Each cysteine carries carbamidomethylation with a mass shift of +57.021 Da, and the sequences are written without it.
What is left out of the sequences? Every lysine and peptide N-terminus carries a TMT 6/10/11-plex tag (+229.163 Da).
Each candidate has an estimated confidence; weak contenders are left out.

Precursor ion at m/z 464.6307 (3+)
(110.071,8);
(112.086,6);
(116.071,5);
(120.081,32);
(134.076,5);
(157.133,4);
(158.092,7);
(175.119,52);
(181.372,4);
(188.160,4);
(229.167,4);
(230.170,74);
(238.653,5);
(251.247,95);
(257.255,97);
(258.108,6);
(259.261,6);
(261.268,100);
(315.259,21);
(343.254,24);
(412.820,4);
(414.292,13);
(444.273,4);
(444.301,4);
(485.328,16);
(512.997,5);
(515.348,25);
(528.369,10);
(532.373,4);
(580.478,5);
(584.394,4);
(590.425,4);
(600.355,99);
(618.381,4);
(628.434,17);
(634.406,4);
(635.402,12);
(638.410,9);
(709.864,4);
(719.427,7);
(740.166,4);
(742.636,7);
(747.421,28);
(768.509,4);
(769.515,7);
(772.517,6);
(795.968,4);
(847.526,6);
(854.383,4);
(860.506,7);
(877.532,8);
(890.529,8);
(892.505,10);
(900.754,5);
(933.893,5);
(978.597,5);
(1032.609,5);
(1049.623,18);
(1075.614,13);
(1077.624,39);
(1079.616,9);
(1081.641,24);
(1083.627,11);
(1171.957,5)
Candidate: LAADFLKR (near certain)
Modifications: only the fixed ones; Elemental formula: C59[13C]8H112N14[15N]2O15; Precursor mass error: +0.0 ppm; Bonds covered: 7 of 7; From protein: aspartate transaminase (MGAL_10B042773, A0A8B6GLQ5); Observed mass: 1390.870 Da; Stretches of unproven order: none
What each peak is: [(175.119, "y1"), (532.373, "y2"), (978.597, "y6"), (1049.623, "y7"), (343.254, "b1"), (414.292, "b2"), (485.328, "b3"), (600.355, "b4"), (747.421, "b5"), (860.506, "b6"), (158.092, "y1-NH3"), (515.348, "y2-NH3"), (628.434, "y3-NH3"), (890.529, "y5-NH3"), (1032.609, "y7-NH3"), (315.259, "a1"), (719.427, "a5"), (258.108, "int(AAD)"), (112.086, "imm(R-NH3)"), (120.081, "imm(F)"), (230.170, "cleaved tag")]

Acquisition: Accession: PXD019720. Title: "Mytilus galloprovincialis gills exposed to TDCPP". Organism: Mytilus galloprovincialis. Experimental condition: run type: fraction series; material: gills; mixed conditions: control, solvent control (acetone) and TDCPP 10 µg/L at 7 and 28 days; extract: high pH reversed-phase peptide fraction; fraction: fraction 8. The peptides result from digestion with trypsin. Instrument for these spectra: LTQ Orbitrap Elite.